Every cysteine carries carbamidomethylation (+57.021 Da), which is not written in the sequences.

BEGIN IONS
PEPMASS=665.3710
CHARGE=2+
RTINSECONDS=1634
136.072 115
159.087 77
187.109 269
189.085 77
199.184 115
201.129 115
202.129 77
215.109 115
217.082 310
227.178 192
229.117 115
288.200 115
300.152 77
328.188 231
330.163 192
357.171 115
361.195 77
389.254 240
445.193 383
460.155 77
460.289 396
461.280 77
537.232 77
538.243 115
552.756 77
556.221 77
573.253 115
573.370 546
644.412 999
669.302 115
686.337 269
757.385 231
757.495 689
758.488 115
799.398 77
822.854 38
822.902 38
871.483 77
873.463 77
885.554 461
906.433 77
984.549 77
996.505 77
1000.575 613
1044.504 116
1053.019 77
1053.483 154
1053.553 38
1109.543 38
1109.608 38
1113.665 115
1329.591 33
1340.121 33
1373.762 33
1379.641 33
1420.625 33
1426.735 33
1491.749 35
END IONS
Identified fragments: a2 = 189.085, b2 = 217.082, int DI = 229.117, y2 = 288.200, b3 = 330.163, y3 = 389.254, b4 = 445.193, y4 = 460.289, b5-17 = 556.221, b5 = 573.253, y5 = 573.370, y6 = 644.412, b6 = 686.337, y7 = 757.495, y8 = 885.554, y9 = 1000.575, y10 = 1113.665
Top hit: TDIDQLAIATIR
Probability: 99%
Other contenders: none in contention
Mods: none | Calculated monoisotopic mass: 1328.7300 Da | Precursor mass error: -1.9 ppm | Observed mass: 1328.727 Da

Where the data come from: Schwanniomyces etchellsii was grown in freshwater-based (YPD) or seawater-based (SW-YPD) medium and sampled at different growth stages. Proteomes were compared to find molecular features behind its halotolerance. Recorded for this sample: organism: Schwanniomyces etchellsii; strain: CECT 11406; material: yeast cells. Proteolytic enzyme: trypsin. The instrument used was TripleTOF 6600+.